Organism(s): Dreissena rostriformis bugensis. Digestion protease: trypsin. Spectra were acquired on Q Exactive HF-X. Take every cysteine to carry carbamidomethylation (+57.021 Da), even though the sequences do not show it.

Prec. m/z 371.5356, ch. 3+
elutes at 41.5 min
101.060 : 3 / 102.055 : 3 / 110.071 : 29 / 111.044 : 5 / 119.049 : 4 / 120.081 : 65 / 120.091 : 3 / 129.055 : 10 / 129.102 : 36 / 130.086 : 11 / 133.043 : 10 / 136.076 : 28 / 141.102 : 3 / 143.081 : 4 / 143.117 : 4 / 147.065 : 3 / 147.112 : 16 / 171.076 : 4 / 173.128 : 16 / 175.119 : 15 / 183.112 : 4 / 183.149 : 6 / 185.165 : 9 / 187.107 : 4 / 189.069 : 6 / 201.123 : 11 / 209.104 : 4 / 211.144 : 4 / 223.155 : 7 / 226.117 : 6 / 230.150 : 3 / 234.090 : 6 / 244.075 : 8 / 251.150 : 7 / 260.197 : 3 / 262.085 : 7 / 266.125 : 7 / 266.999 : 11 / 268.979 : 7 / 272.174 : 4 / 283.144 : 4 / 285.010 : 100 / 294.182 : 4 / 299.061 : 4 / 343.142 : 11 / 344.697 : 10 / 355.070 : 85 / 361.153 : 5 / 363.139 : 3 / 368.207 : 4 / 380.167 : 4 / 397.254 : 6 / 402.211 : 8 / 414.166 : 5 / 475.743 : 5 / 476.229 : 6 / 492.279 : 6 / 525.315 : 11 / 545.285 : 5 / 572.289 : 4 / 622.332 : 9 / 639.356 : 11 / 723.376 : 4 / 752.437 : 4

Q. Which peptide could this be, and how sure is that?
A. CTVLNGAHIK (0.99)

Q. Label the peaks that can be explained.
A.
110.07: imm H
129.10: y1-H2O
130.09: y1-NH3
133.04: a1
147.11: y1
234.09: a2
244.08: b2-H2O
260.20: y2
262.09: b2
266.13: int GAH
343.14: b3-H2O
361.15: b3
368.21: y7-NH3 2+
380.17: int NGAH
397.25: y3
525.32: y5
622.33: y6-NH3
639.36: y6
752.44: y7

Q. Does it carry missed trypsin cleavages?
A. None present.

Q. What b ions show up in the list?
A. b2 and b3.